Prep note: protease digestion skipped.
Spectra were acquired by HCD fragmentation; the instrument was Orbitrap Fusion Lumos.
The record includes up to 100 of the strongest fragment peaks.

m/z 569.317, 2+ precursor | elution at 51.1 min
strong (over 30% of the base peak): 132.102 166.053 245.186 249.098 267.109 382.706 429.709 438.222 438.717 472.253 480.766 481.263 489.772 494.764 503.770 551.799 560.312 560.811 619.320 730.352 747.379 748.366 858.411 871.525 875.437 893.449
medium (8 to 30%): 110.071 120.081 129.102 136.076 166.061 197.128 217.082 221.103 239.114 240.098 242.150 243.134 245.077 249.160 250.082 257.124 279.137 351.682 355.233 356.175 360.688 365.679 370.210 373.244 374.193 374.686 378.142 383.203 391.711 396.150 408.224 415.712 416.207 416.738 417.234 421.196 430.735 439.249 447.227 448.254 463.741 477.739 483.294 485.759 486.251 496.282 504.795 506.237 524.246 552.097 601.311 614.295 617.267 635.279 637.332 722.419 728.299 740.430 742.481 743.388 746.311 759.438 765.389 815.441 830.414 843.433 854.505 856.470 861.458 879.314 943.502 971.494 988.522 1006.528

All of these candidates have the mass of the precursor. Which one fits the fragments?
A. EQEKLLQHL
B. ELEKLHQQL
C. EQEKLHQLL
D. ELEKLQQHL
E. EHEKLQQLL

Option E: EHEKLQQLL.

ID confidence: 0.99
Explained peaks:
  110.071 immonium H
  132.102 y1
  239.114 a2
  242.150 internal LQ
  245.186 y2
  249.098 b2-H2O
  257.124 internal QQ
  267.109 b2
  355.233 y3-H2O
  370.210 internal LQQ
  373.244 y3
  374.193 b6-H2O 2+
  374.686 b6-NH3 2+
  378.142 b3-H2O
  396.150 b3
  438.222 b7-H2O 2+
  438.717 b7-NH3 2+
  447.227 b7 2+
  483.294 y4-H2O
  494.764 b8-H2O 2+
  496.282 y8-NH3 2+
  503.770 b8 2+
  504.795 y8 2+
  506.237 b4-H2O
  524.246 b4
  560.312 p-H2O 2+
  560.811 p-H2O 2+ isotope
  619.320 b5-H2O
  637.332 b5
  742.481 y6
  747.379 b6-H2O
  748.366 b6-NH3
  765.389 b6
  854.505 y7-NH3
  871.525 y7
  875.437 b7-H2O
  893.449 b7
  988.522 b8-H2O
  1006.528 b8